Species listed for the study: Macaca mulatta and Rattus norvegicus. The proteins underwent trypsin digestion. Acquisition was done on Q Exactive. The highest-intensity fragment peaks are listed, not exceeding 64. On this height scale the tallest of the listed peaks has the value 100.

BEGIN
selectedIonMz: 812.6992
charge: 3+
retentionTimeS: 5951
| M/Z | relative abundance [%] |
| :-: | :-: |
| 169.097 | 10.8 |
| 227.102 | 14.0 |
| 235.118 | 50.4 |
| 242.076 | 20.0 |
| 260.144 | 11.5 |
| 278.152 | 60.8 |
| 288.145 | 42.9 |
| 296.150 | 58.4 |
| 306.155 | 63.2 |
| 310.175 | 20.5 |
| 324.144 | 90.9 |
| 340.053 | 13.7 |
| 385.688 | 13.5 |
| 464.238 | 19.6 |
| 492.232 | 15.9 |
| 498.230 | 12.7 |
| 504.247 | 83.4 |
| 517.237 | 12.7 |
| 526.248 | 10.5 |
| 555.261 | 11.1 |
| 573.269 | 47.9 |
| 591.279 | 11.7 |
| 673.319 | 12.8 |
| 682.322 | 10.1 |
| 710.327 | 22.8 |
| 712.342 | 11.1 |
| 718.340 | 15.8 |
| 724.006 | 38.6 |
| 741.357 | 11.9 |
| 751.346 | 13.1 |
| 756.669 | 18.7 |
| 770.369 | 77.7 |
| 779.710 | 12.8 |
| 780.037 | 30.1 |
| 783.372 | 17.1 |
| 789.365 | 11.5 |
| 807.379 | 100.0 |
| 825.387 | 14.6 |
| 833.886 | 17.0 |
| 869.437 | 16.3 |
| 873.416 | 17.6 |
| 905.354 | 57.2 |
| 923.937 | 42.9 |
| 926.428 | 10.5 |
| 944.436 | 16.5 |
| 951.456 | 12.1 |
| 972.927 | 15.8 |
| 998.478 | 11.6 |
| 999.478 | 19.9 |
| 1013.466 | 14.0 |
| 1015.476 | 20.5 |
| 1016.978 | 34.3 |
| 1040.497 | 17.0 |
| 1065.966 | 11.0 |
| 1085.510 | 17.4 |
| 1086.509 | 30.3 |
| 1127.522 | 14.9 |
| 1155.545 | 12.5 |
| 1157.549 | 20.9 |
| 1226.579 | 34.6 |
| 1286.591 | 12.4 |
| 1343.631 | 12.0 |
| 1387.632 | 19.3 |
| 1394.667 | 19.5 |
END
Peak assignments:
278.152  y2 +MK
504.247  y4 +PE
905.354  y7 +PHS(ph)
972.927  y18^2
1065.966  y19^2 +W
756.669  y20^3 +H
169.097  b2 +AP
306.155  b3 +H
492.232  b4 +W
751.346  b7 +TSA
951.456  b9 +SL
591.279  b11^2 +TE
1394.667  b14 +AAA
260.144  y2-H2O
573.269  y5-H3PO4
710.327  y6-H3PO4
807.379  y7-H3PO4
944.436  y8-H3PO4
1015.476  y9-H3PO4
1086.509  y10-H3PO4
1157.549  y11-H3PO4
1286.591  y12-H3PO4
1387.632  y13-H3PO4
873.416  y17-H3PO4^2
923.937  y18-H3PO4^2
1016.978  y19-H3PO4^2
1085.510  y20-H3PO4^2
288.145  b3-H2O
464.238  a4
780.037  prec-H3PO4^3
227.102  int(PE)
235.118  int(PH)
296.150  int(HW-CO)
324.144  int(HW)
Top hit: APHWTSASLTEAAAHPHS(ph)PEMK
Estimated confidence: very strong
Modified residues: phosphorylation on S18
Elemental formula: C103H155N30O35PS
Calculated mass: 2435.0729 Da
Cleavages seen: 10 of 21
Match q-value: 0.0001
Species: Rattus norvegicus
Neutral mass: 2435.076 Da
Order taken from the database: A1-P2, T5-A7, S8-L9, T10-E11, P16-S18, P19-E20, M21-K22